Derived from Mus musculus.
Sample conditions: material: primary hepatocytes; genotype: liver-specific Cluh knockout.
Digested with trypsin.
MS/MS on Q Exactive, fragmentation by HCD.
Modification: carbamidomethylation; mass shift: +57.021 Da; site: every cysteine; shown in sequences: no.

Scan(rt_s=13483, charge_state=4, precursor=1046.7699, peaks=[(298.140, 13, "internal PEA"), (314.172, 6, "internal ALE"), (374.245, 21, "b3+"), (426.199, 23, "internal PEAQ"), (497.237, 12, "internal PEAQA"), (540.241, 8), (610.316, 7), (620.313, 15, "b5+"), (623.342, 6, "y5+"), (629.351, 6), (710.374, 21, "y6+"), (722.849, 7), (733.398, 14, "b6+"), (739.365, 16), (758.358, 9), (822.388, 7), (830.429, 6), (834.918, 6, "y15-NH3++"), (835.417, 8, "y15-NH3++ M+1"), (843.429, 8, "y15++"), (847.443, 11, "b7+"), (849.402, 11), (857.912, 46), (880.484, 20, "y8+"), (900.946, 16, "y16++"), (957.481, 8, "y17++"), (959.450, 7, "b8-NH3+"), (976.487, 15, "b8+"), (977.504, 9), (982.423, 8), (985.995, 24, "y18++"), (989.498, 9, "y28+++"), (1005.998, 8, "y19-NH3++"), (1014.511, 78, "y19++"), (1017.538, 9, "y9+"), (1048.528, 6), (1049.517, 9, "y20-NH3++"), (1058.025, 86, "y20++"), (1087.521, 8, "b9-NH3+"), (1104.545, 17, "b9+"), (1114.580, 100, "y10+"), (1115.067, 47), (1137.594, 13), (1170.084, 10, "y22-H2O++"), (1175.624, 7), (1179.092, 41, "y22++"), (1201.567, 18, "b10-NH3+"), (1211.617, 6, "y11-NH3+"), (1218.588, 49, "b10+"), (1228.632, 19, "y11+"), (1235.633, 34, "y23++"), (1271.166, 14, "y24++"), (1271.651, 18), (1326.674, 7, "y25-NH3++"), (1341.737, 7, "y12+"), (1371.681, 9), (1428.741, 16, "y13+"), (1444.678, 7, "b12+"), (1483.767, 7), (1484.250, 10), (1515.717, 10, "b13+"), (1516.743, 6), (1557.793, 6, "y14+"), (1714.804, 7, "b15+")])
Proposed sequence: IFLMDLNEQNPEAQALEISGGLDQESLNPHGISTFIDK (0.99)
Explained intensity: 76%
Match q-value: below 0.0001
Taxon: Mus musculus